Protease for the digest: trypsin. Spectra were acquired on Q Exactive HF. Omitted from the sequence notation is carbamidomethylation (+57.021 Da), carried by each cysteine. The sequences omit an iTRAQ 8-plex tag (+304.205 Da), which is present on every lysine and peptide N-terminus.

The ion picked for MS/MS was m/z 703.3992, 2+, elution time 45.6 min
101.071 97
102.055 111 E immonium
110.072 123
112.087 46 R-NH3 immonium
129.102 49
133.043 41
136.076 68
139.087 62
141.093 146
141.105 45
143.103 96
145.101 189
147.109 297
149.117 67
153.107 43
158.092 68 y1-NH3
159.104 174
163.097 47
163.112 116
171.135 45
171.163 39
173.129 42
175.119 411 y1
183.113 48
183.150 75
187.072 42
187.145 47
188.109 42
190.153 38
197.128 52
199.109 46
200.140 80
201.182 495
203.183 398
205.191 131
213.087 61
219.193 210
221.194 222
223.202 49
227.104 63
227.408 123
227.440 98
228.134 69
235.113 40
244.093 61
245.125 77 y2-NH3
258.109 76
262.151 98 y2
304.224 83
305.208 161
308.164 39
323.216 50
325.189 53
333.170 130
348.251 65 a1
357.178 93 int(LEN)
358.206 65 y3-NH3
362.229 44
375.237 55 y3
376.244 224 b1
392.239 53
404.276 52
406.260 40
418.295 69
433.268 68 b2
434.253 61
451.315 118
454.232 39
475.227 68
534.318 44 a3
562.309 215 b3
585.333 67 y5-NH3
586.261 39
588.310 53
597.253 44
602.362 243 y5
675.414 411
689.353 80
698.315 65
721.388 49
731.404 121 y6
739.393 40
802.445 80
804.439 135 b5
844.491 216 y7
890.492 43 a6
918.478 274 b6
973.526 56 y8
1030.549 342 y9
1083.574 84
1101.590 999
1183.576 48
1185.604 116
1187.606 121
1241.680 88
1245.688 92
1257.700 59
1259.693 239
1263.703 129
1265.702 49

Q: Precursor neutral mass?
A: Applying (m/z − 1.00728) × 2 yields 1404.784 Da.

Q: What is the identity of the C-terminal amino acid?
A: R = arginine.

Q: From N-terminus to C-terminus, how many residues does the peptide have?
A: The peptide is 10 residues long.

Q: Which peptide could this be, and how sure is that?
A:
1) AGELENIISR: 99%

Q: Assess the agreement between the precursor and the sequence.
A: The expected m/z is 703.4013, making the error -2.9 ppm.